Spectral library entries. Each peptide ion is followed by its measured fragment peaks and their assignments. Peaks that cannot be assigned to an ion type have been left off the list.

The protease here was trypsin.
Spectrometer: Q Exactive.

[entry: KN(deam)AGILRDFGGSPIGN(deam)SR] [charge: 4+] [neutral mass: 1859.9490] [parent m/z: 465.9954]
       mz Rel. Int.     label
-----------------------------
  609.318        48   b(12)^2
  600.312        28 b(12)-H2O^2
  565.801        10   b(11)^2
  547.283        16      y(5)
  435.245         7    b(8)^2
  434.199        89      y(4)
  377.177         6      y(3)
  322.672        14    y(6)^2
  262.151       100      y(2)
  244.129        13      b(2)
  226.118        16  b(2)-H2O
  175.119        42      y(1)
END
P(correct): 95%

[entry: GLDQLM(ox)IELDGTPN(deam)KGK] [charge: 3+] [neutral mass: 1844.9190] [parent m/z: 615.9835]
       mz Rel. Int.     label
-----------------------------
 1172.613        10     y(11)
 1154.601         4 y(11)-H2O
 1059.526        15     y(10)
 1041.520         9 y(10)-H2O
  930.487        22      y(9)
  912.474         4  y(9)-H2O
  817.403        45      y(8)
  799.392        11  y(8)-H2O
  702.377        26      y(7)
  660.330         4   y(12)^2
  544.309        38      y(5)
  504.211        11 internal DQLM(ox)
  503.253         4 internal LM(ox)IE
  409.205         3    y(8)^2
  390.170        10 internal M(ox)IE
  374.210         4 internal LM(ox)I
  372.157         9 internal M(ox)IE-H2O
  357.176        15 internal LDQ
  356.218         4 internal IEL
  341.180        16 internal PN(deam)K
  332.228        14      y(3)
  204.134        17      y(2)
  171.113        31      b(2)
  147.112        24      y(1)
  143.118       100      a(2)
END
P(correct): 98%